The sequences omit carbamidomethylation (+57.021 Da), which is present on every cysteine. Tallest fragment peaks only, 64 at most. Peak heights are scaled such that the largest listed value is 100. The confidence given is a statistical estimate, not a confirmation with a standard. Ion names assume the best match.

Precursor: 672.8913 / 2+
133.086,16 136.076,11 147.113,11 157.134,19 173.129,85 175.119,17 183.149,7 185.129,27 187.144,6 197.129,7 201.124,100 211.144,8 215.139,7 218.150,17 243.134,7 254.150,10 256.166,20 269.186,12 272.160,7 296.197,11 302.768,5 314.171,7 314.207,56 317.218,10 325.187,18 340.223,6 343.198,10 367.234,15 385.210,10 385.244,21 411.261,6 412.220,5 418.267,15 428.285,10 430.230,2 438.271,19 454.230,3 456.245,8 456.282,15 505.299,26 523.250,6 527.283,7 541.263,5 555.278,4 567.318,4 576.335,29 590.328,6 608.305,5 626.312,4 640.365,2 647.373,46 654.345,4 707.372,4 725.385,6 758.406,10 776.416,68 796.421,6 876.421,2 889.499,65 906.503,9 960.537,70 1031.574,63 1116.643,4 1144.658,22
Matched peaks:
147.11	y1 +K
218.15	y2 +A
317.22	y3 +V
418.27	y4 +T
505.30	y5 +S
576.34	y6 +A
647.37	y7 +A
776.42	y8 +E
889.50	y9 +L
960.54	y10 +A
1031.57	y11 +A
1144.66	y12 +L
201.12	b2 +SL
314.21	b3 +L
385.24	b4 +A
456.28	b5 +A
758.41	y8-H2O
296.20	b3-H2O
367.23	b4-H2O
438.27	b5-H2O
173.13	a2
428.29	a5
157.13	internal LA-CO
185.13	internal LA
215.14	internal LE-CO
243.13	internal LE
254.15	internal TVA-H2O
256.17	internal LAA
272.16	internal TVA
314.17	internal ALE
385.21	internal AALE
Suggested sequence: SLLAALEAASTVAK (prob. 0.99)
Chemical formula: C59H105N15O20
Cleavages seen: 12 of 13
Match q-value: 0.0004
Measured neutral mass: 1343.768 Da

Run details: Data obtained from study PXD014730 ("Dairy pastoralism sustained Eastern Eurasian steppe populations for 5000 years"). enzyme=trypsin. The mass spectrometer was Q Exactive.